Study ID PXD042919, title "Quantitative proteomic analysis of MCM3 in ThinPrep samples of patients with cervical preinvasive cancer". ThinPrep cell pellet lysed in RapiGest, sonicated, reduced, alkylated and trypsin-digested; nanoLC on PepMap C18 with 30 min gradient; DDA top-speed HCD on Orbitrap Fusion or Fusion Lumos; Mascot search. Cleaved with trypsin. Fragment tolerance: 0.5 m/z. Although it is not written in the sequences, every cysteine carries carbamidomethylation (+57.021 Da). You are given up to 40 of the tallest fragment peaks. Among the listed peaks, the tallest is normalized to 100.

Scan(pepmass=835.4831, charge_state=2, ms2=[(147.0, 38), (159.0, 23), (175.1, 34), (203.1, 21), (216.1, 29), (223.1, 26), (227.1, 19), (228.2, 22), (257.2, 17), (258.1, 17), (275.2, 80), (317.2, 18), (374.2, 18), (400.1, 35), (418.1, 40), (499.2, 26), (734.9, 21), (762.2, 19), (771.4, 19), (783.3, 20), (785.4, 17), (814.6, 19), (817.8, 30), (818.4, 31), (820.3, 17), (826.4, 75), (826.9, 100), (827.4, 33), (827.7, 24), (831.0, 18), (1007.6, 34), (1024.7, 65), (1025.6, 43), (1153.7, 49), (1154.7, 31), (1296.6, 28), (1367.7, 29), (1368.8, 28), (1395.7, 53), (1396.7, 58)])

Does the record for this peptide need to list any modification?
None to report.

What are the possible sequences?
TTNTVEPLRGNLVKK (99%)

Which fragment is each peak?
y1+ = 147.0 | a2+ = 175.1 | b2+ = 203.1 | y2-H2O+ = 257.2 | y2-NH3+ = 258.1 | y2+ = 275.2 | b3+ = 317.2 | y3+ = 374.2 | b4-H2O+ = 400.1 | b4+ = 418.1 | b5-H2O+ = 499.2 | y13++ = 734.9 | y14++ = 785.4 | y7+ = 814.6 | precursor-H2O++ = 826.9 | y9-NH3+ = 1007.6 | y9+ = 1024.7 | y9+ iso1 = 1025.6 | y10+ = 1153.7 | y10+ iso1 = 1154.7 | b12+ = 1296.6 | a13+ = 1367.7 | b13+ = 1395.7 | b13+ iso1 = 1396.7

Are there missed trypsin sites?
The missed-cleavage count is 2, with no cut after R9 and K14.

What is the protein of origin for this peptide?
Lymphocyte antigen 6D (LY6D, Q14210), residues 47 to 61.

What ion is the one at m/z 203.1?
Identity of m/z 203.1: b2+ - the first 2 residues (TT), charge 1+.

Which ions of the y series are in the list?
y1, y2, y3, y7, y9, y10, y13 and y14.